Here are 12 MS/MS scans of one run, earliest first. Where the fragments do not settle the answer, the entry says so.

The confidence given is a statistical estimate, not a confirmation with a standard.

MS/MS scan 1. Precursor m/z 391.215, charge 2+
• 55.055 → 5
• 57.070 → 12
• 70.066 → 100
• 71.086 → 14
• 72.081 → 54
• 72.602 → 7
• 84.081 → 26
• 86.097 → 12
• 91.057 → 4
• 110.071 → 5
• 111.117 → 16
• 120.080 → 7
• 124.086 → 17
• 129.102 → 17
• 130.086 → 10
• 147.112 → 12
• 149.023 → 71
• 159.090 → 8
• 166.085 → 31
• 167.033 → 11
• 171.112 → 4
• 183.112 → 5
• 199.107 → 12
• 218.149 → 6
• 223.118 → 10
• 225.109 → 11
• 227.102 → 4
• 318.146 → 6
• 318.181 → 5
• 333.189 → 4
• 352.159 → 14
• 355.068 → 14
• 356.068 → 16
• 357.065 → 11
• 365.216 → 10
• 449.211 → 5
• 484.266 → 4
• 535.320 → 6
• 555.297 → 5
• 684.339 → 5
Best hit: VM(+15.99)AVFAK [0.99]
Modifications: oxidation on M2
Chemical formula: C36H60N8O9S
Calculated mass: 780.4204 Da
Annotation: y_1 147.112, y_2 218.149, y_3 365.216, y_5 535.320, b_3 318.146, y_1-H2O 129.102, y_1-NH3 130.086, b_2-CH4SO 183.112, immonium V 72.081, immonium K-NH3 84.081, immonium F 120.080

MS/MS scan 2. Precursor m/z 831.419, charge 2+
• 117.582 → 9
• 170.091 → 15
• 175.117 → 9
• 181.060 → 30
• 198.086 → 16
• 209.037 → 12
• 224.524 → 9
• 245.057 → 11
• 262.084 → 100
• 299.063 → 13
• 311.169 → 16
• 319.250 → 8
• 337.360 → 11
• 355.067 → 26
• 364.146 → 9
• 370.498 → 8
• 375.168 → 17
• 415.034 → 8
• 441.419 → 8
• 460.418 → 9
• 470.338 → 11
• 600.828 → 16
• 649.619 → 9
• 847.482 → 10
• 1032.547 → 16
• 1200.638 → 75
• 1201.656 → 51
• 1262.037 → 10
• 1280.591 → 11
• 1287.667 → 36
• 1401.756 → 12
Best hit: NM(+15.99)LSPAANFQARPTK [0.90]
Modifications: oxidation on M2
Chemical formula: C71H116N22O22S
Calculated mass: 1660.8355 Da
Annotation: y_7 847.482, y_9 1032.547, y_11 1200.638, y_11^2+ 600.828, y_12 1287.667, b_2 262.084, b_3 375.168, b_2-CH4SO 198.086, b_2-NH3 245.057, b_3-CH4SO 311.169

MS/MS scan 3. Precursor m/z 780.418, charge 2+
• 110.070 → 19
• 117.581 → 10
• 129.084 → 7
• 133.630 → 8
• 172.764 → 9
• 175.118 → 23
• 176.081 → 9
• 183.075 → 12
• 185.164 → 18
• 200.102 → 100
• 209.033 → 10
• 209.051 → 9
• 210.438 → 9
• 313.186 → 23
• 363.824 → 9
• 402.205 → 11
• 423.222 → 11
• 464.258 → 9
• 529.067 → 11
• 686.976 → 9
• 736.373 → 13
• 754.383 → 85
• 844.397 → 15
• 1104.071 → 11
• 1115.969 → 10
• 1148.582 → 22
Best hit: AQLVGLSHPPHFEK [0.90]
Modifications: none
Chemical formula: C72H110N20O19
Calculated mass: 1558.8256 Da
Annotation: y_3 423.222, y_6 754.383, y_10 1148.582, b_2 200.102, b_3 313.186, y_6-H2O 736.373, b_2-NH3 183.075, immonium H 110.070

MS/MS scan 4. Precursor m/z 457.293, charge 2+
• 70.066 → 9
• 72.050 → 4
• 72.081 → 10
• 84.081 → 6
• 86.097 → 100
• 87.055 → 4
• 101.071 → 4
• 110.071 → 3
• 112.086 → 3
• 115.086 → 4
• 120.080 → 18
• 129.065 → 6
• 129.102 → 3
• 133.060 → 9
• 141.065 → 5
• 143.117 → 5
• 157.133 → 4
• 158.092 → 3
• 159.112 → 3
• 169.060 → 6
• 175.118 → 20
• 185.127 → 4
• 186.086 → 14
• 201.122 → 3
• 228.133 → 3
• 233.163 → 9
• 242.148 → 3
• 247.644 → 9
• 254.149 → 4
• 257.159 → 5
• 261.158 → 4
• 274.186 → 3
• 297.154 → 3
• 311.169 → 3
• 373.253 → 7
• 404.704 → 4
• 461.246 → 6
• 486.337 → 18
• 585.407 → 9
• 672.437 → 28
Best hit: AGLSVLVVR [0.99]
Modifications: none
Chemical formula: C41H76N12O11
Calculated mass: 912.5757 Da
Annotation: y_1 175.118, y_2 274.186, y_3 373.253, y_4 486.337, y_5 585.407, y_6 672.437, b_2 129.065, b_3 242.148, y_1-NH3 158.092, y_2-NH3 257.159, b_4-H2O 311.169, a_2 101.071, LS internal 201.122, immonium V 72.081, immonium L/I 86.097, immonium R-NH3 112.086

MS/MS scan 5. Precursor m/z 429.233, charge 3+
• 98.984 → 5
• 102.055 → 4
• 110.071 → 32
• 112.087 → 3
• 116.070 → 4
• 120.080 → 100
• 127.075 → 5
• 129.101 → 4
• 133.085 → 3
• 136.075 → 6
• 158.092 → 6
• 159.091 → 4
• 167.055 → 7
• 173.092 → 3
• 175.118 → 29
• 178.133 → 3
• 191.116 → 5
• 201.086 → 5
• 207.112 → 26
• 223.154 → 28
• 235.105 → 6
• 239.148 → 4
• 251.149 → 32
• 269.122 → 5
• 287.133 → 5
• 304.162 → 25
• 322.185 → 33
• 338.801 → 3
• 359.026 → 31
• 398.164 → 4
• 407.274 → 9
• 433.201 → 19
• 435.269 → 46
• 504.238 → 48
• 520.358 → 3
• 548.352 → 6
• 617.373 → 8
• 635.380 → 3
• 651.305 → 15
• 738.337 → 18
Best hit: HIALISFAEER [0.99]
Modifications: none
Chemical formula: C58H92N16O17
Calculated mass: 1284.6826 Da
Annotation: y_1 175.118, y_2 304.162, y_3 433.201, y_4 504.238, y_5 651.305, y_6 738.337, b_2 251.149, b_3 322.185, b_4 435.269, b_5 548.352, b_6 635.380, y_1-NH3 158.092, y_2-NH3 287.133, b_6-H2O 617.373, a_2 223.154, a_4 407.274, a_5 520.358, AE-CO internal 173.092, AE internal 201.086, SF-CO internal 207.112, SF internal 235.105, immonium E 102.055, immonium H 110.071, immonium R-NH3 112.087, immonium F 120.080

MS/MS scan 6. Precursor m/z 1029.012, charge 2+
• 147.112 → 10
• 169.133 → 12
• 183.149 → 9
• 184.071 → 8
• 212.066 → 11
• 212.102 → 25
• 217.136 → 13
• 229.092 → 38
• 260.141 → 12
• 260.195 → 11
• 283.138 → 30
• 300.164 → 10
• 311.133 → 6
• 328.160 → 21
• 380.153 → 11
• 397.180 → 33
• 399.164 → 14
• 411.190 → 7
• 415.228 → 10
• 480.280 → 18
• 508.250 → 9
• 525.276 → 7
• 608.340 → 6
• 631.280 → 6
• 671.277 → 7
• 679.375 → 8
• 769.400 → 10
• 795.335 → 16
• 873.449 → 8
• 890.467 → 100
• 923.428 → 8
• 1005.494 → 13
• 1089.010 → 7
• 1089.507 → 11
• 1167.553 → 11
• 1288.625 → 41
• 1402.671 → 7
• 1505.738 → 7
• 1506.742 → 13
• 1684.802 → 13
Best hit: LMKPNANPWDPNAQGYLK [0.99]
Modifications: none
Chemical formula: C93H141N25O26S
Calculated mass: 2056.0200 Da
Annotation: y_1 147.112, y_2 260.195, y_4 480.280, y_5 608.340, y_6 679.375, y_8 890.467, y_9 1005.494, y_11 1288.625, y_12 1402.671, y_15 1684.802, b_7 769.400, b_10 1167.553, y_8-NH3 873.449, a_2 217.136, PN internal 212.102, MK internal 260.141, PNA internal 283.138, PNAN internal 397.180, PWD internal 399.164, PNAQGY internal 631.280

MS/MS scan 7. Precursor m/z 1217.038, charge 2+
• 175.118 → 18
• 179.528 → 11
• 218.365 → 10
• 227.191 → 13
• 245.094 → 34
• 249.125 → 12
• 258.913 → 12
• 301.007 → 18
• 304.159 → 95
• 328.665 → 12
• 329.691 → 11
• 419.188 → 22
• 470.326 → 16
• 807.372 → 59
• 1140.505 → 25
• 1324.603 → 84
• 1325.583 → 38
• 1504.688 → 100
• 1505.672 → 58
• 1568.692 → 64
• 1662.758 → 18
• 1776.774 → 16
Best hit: TFSTGVNGTPM(+15.99)PSFADSTTVDER [0.90]
Modifications: oxidation on M11
Chemical formula: C102H157N27O40S
Calculated mass: 2432.0802 Da
Annotation: y_1 175.118, y_2 304.159, y_3 419.188, y_7 807.372, y_10 1140.505, y_12 1324.603, y_14 1568.692, b_2 249.125, y_14-CH4SO 1504.688, y_16-CH4SO 1662.758, PM(+15.99) internal 245.094

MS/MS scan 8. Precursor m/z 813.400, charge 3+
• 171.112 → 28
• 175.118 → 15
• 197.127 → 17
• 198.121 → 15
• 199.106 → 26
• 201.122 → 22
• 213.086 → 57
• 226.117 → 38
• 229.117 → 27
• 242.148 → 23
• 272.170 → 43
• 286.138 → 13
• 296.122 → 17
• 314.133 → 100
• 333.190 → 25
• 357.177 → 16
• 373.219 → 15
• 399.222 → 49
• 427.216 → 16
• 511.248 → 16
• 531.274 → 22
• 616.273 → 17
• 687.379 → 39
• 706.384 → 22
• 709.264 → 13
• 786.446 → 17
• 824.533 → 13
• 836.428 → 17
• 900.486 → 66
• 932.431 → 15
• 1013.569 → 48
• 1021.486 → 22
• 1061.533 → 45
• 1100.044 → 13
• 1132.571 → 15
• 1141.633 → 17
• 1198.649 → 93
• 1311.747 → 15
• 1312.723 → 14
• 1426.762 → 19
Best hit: AGIDPQAHC(+57.02)DKLAPQFQDLWK [0.90]
Modifications: carbamidomethylation on C9
Chemical formula: C109H164N30O32S
Calculated mass: 2437.1849 Da
Annotation: y_2 333.190, y_6 836.428, y_8 1061.533, y_8^2+ 531.274, y_9 1132.571, y_11^2+ 687.379, b_3 242.148, b_4 357.177
Probably mixed in: TPDIGQLNVNSLTPR, charge 2, m/z 812.93; its peaks: y_1 175.118, b_2 199.106, y_2 272.170, b_3 314.133, y_3 373.219, b_4 427.216, y_7 786.446, y_8 900.486, y_9 1013.569, y_10 1141.633, y_11 1198.649, y_13 1426.762

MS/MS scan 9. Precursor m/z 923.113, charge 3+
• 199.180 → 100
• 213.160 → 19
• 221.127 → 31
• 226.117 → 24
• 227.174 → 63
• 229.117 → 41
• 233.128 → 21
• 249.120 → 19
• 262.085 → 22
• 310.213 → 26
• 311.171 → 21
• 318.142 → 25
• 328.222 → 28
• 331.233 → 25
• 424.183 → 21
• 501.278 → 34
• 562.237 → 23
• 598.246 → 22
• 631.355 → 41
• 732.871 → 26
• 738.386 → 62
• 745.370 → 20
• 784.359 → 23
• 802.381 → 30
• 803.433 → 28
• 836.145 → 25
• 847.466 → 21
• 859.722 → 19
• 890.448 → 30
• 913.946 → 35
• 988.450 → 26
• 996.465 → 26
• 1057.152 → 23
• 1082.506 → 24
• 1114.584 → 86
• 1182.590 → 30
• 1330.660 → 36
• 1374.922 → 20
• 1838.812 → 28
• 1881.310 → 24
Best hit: IITFSMANADQM(+15.99)VSQPDVTAHYIAK [0.45] / IITFSM(+15.99)ANADQMVSQPDVTAHYIAK [0.40]
Annotation (first sequence): y_3 331.233, y_5 631.355, y_7 803.433, y_10 1114.584, b_2 227.174, b_3 328.222, b_3-H2O 310.213, a_2 199.180

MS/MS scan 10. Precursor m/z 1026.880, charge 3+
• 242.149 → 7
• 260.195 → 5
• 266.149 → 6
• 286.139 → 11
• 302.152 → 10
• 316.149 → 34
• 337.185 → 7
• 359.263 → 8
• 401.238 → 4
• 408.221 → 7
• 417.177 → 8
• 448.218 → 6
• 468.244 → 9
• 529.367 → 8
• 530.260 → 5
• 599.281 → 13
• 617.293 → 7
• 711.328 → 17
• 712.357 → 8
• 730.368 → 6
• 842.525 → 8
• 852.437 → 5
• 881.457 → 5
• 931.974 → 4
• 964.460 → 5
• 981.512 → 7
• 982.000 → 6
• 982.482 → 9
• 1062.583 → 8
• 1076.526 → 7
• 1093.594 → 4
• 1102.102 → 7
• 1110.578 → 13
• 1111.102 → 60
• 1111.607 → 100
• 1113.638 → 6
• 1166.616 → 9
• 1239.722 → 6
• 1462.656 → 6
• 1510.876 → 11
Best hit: TVDIGMLQPPAAASTDGTLKPGDLAEGIVLK [0.90]
Modifications: none
Chemical formula: C135H228N34O45S
Calculated mass: 3077.6319 Da
Annotation: y_2 260.195, y_3 359.263, y_5 529.367, y_8 842.525, y_12 1239.722, y_15 1510.876, y_22^2+ 1062.583, y_23^2+ 1111.102, b_3 316.149, b_6 617.293, y_23-H2O^2+ 1102.102, y_24-NH3^2+ 1166.616, b_5-H2O 468.244, b_6-H2O 599.281, LQ internal 242.149, PPA internal 266.149, DIG internal 286.139, IGM internal 302.152, PPAA internal 337.185, PPAAA internal 408.221, DIGM internal 417.177, y_23^2+ isotope 1111.607

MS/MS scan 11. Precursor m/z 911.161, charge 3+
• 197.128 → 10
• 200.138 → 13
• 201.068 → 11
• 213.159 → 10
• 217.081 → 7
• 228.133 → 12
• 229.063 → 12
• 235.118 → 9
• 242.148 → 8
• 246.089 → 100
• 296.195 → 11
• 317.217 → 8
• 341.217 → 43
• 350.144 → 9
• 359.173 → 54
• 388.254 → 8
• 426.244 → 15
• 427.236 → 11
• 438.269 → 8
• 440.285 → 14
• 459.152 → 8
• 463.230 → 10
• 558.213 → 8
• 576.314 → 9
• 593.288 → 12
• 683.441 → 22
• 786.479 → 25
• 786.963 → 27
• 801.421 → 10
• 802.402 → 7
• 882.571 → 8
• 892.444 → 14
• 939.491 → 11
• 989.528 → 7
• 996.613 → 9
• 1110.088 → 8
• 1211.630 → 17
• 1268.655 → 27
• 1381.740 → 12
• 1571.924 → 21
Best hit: MNLLDMETVLPHDLINAKPVVAAVK [0.90]
Modifications: none
Chemical formula: C122H207N31O35S2
Calculated mass: 2730.4812 Da
Annotation: y_3 317.217, y_4 388.254, y_7 683.441, y_9 882.571, y_10 996.613, y_15 1571.924, b_2 246.089, b_3 359.173, b_2-NH3 229.063, PV internal 197.128, AK internal 200.138, VL internal 213.159, NL internal 228.133, PH internal 235.118, VAA internal 242.148, PVV internal 296.195, NLL internal 341.217, PHD internal 350.144, PVVAA internal 438.269, LPHD internal 463.230, PHDLI internal 576.314

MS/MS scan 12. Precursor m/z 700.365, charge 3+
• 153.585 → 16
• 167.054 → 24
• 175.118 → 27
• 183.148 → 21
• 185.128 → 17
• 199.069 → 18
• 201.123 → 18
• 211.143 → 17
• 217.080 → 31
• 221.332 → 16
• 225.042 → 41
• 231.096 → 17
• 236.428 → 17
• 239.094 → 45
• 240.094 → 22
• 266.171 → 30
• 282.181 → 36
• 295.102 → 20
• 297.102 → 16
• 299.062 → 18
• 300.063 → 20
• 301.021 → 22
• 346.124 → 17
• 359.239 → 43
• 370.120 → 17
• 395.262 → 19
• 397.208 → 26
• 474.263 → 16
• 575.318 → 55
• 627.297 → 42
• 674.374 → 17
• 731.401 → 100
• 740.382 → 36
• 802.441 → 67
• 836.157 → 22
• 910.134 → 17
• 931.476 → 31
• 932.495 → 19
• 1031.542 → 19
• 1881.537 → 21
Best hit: TEDPLAILSEVEAGVTDALR [0.99]
Modifications: none
Chemical formula: C90H151N23O34
Calculated mass: 2098.0794 Da
Annotation: y_1 175.118, y_3 359.239, y_4 474.263, y_5 575.318, y_6 674.374, y_7 731.401, y_8 802.441, y_9 931.476, b_2 231.096, b_3 346.124, b_6 627.297, b_7 740.382, PL-CO internal 183.148, LA internal 185.128, SE-H2O internal 199.069, LS internal 201.123, PL internal 211.143, SE internal 217.080, PLA internal 282.181, PLAI internal 395.262, DPLA internal 397.208

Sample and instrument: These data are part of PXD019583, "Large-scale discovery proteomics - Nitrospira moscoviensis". The sample comes from Nitrospira moscoviensis. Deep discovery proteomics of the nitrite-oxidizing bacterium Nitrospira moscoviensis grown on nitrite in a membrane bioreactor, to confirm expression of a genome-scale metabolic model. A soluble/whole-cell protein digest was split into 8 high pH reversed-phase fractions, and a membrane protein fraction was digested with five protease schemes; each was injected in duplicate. Sample details: run type: fraction series; strain: M-1; genome: NZ_CP011801.1; material: cells; medium: NOB mineral salts medium with nitrite; setting: membrane bioreactor, steady state; extract: soluble protein fraction, high pH reversed-phase fractionated; fraction: high pH fraction 6. Enzymatic digestion was performed using trypsin. These spectra were measured on Q Exactive.